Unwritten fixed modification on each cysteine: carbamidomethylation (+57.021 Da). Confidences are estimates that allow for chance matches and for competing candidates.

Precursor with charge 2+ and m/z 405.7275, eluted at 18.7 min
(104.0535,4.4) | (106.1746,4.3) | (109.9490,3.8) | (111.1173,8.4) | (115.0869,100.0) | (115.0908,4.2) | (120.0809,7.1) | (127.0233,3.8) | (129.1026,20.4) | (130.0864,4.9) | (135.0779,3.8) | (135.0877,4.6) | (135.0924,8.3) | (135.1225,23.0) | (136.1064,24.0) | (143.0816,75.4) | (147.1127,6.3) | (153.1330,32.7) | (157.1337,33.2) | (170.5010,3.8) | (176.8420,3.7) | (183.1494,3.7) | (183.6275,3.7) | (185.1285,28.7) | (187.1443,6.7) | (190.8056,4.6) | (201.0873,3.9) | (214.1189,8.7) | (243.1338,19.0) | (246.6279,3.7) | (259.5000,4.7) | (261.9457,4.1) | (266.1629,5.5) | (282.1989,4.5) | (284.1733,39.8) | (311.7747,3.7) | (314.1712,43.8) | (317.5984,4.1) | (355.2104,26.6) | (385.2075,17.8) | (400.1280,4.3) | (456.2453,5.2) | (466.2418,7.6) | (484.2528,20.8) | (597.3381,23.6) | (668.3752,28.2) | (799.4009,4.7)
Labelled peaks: 115.0869 is a_2 | 143.0816 is b_2 | 314.1712 is int ALE | 284.1733 is y_2 | 157.1337 is int AL-28 | 153.1330 is y_1 | 185.1285 is int AL | 668.3752 is y_6 | 355.2104 is y_3 | 136.1064 is y_1-17 | 597.3381 is y_5 | 135.1225 is y_1-18 | 484.2528 is y_4 | 243.1338 is int LE | 385.2075 is int AALE | 214.1189 is b_3 | 466.2418 is y_4-18 | 266.1629 is y_2-18 | 456.2453 is b_5 | 104.0535 is immonium M | 201.0873 is int EA
Sequences that fit:
1. AAALEAMK[Label:13C(6)] [99%]
Modifications: a heavy SILAC label on K8 | Elemental formula: C28[13C]6H61N9O11S | Calculated mass: 809.4413 Da | Intensity explained: 80% | Bond coverage: 6 of 7 | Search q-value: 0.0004 | From protein: Stress-induced-phosphoprotein 1 (Stip1, Q60864) | Neutral mass: 809.440 Da

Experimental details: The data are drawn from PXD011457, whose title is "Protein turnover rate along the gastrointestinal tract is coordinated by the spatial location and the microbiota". Taxonomy: Mus musculus. Conditions of this sample: treatment: germ-free. Proteolytic enzyme: trypsin. Ion dissociation was performed by HCD.